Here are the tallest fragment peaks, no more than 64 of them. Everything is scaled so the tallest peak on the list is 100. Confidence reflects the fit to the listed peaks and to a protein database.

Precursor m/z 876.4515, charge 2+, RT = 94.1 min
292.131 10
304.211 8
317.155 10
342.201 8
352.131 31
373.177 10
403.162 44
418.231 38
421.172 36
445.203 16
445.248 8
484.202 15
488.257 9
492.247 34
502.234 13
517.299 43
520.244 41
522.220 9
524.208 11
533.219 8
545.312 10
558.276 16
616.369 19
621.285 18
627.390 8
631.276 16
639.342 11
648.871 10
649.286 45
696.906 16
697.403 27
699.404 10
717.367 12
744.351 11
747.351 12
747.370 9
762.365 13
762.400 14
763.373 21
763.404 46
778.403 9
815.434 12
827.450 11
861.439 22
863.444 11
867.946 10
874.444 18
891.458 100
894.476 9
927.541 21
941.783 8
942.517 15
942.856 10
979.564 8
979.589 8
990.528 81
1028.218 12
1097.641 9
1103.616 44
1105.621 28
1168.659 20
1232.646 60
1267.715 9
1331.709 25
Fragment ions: y4 418.231; y5 +V 517.299; y6 +V 616.369; y7 +M[Oxidation] 763.404; y8 +Q 891.458; y9 +V 990.528; y10 +L 1103.616; y11 +E 1232.646; y12 +V 1331.709; b3 +GFS 292.131; b4 +E 421.172; b5 +V 520.244; b6 +E 649.286; b7 +L 762.365; b8 +V 861.439; y7-64 699.404; y8-17 874.444; y11-64 1168.659; b4-18 403.162; b5-18 502.234; b6-18 631.276; b7-18 744.351; a5 492.247; p-17(2+) 867.946; int(VEL) 342.201; int(LVQM[Oxidation]) 488.257
Suggested sequence: GFSEVELVQM[Oxidation]VVDGVK (99%)
Modifications: oxidation on M10; Molecular formula: C77H126N18O26S; Monoisotopic mass: 1750.8811 Da; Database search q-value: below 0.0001; Protein match: Creatine kinase B-type (CKB, P12277); Protein's organism: Homo sapiens; Precursor neutral mass: 1750.888 Da; Peptide ends: one end was not made by the enzyme; Residues the ladder does not order: G1-S3, D13-K16

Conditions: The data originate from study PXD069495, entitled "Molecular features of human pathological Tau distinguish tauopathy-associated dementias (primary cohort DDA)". The sample was obtained from Homo sapiens. The sample: material: cerebral cortex; clinical group: chronic traumatic encephalopathy; extract: sarkosyl-insoluble fraction. The protease used was trypsin. The instrument in this experiment was timsTOF Pro.